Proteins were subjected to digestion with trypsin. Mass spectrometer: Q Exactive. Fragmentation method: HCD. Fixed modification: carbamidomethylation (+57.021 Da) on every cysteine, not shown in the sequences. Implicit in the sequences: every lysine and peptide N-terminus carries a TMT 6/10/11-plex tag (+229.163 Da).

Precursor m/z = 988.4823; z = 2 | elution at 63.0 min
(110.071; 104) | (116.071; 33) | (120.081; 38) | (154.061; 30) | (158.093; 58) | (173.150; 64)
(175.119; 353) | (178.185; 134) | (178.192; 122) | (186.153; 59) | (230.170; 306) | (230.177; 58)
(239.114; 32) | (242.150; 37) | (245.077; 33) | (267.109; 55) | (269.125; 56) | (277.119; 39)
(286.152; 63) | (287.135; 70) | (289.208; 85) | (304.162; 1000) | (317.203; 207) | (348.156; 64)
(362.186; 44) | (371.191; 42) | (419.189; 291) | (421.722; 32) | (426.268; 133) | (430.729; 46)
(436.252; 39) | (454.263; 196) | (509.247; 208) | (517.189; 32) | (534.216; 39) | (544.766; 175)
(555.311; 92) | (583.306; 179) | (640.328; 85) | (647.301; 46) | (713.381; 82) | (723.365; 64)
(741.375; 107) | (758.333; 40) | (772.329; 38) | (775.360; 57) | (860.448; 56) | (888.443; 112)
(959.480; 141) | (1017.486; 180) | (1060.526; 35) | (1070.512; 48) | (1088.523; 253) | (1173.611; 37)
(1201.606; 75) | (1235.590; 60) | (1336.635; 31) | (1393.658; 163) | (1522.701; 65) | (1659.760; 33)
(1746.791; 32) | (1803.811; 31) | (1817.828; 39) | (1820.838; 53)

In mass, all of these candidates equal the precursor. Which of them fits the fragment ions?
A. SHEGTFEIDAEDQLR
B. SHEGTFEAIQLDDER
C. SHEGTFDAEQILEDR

B. How many b and y ions does each candidate match? 17 for A, 23 for B and 15 for C.

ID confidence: 0.99
Labelled peaks: 304.162 = y2, 175.119 = y1, 230.170 = intact tag, 419.189 = y3, 1088.523 = b8, 509.247 = b7^2, 317.203 = b1, 454.263 = b2, 1017.486 = b7, 583.306 = b3, 544.766 = b8^2, 1393.658 = y12, 959.480 = y8, 426.268 = a2, 888.443 = b6, 741.375 = b5, 110.071 = immonium H, 555.311 = a3, 640.328 = b4, 289.208 = a1, 713.381 = a5, 1201.606 = b9, 287.135 = y2-NH3, 1522.701 = y13, 348.156 = internal FEA, 723.365 = b5-H2O, 286.152 = y2-H2O, 1235.590 = y10, 158.093 = y1-NH3, 775.360 = y6, 860.448 = a6, 267.109 = internal HE, 1070.512 = b8-H2O, 647.301 = y5, 758.333 = y6-NH3, 436.252 = b2-H2O, 277.119 = internal FE, 534.216 = y4, 120.081 = immonium F, 242.150 = internal IQ, 1173.611 = a9, 1060.526 = a8, 245.077 = internal DE, 1659.760 = y14, 239.114 = internal HE-CO, 517.189 = y4-NH3, 1336.635 = y11